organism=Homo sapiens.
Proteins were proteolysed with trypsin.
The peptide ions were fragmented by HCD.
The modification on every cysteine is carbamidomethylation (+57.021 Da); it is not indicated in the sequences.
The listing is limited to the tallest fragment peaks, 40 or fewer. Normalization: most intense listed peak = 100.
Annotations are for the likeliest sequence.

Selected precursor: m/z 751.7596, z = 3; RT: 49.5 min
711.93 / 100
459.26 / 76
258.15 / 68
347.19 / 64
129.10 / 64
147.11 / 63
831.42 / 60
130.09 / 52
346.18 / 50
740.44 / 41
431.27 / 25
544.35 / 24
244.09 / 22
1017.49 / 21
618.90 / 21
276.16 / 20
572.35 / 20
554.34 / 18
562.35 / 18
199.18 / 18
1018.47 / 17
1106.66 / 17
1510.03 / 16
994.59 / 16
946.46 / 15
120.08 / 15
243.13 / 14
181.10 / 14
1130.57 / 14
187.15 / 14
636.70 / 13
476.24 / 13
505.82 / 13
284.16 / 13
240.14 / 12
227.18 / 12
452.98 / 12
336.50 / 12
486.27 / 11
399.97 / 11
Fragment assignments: y1 +K = 147.11; y2 +E = 276.16; y3 +A = 347.19; y4 +E = 476.24; y8 = 831.42; y9 +D = 946.46; y10 +A = 1017.49; y11 +I = 1130.57; b4 = 486.27; b9(2+) = 505.82; b10(2+) +L = 562.35; b11(2+) +I = 618.90; b13(2+) +AD = 711.93; b14(2+) +G = 740.44; y1-18 = 129.10; y1-17 = 130.09; y2-18 = 258.15; b10-17 = 1106.66; internal LI-28 = 199.18; internal LI = 227.18; internal NE = 244.09
Sequence: TVRERLAIALIADGLANEAEK (99%)
Mods: none; Elemental formula: C97H169N29O32; Theoretical neutral mass: 2252.2488 Da; Share of listed intensity explained: 65%; Backbone bonds with an ion: 11 of 20; Taxon: Homo sapiens